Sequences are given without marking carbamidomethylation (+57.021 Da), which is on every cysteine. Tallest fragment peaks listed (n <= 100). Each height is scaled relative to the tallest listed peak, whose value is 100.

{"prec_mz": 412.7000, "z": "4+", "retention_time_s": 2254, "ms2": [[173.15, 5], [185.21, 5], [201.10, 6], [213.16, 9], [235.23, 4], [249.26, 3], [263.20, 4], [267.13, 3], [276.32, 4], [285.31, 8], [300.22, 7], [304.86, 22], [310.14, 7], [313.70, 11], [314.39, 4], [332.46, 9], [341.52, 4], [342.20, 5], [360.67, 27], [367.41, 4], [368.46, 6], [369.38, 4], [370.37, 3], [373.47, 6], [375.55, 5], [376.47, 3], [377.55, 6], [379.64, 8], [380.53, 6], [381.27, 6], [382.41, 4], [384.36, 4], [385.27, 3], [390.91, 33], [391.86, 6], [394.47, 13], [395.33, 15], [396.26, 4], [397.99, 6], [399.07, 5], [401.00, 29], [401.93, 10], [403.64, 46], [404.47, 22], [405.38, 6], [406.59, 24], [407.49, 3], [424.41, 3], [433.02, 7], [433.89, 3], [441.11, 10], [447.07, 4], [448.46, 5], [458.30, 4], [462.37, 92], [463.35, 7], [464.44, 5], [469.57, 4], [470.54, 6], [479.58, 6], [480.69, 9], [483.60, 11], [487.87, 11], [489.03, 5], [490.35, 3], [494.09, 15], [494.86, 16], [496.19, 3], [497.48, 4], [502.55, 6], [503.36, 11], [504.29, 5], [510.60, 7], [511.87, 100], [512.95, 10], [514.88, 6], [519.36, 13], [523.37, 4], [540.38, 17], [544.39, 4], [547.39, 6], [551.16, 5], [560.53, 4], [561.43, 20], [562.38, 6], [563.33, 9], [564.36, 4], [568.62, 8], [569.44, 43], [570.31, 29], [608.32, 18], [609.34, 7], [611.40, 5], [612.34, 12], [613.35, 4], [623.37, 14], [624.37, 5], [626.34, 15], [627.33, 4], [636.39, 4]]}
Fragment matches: y5 at 569.44, y5++ at 285.31, y6 at 626.34, y11+++ at 390.91, b2 at 267.13, b8++ at 462.37, b9++ at 511.87, b10++ at 540.38, b12++ at 612.34, y6-H2O at 608.32, y6 isotope at 627.33
Candidates:
* HELVHSGYVGGSDYK, almost certain
Mods: none | Chemical formula: C73H106N20O24 | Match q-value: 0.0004 | Neutral mass: 1646.771 Da | Stretches of unproven order: H1-E2, L3-V4, H5-Y8, G11-S12, D13-K15

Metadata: The sample was obtained from Magallana gigas. Sample conditions: material: gill mitochondria; extract: phosphoprotein-enriched mitochondrial proteins. The peptides result from digestion with trypsin. The method of fragmentation was CID. The fragment scans are low resolution (about ±0.5 m/z).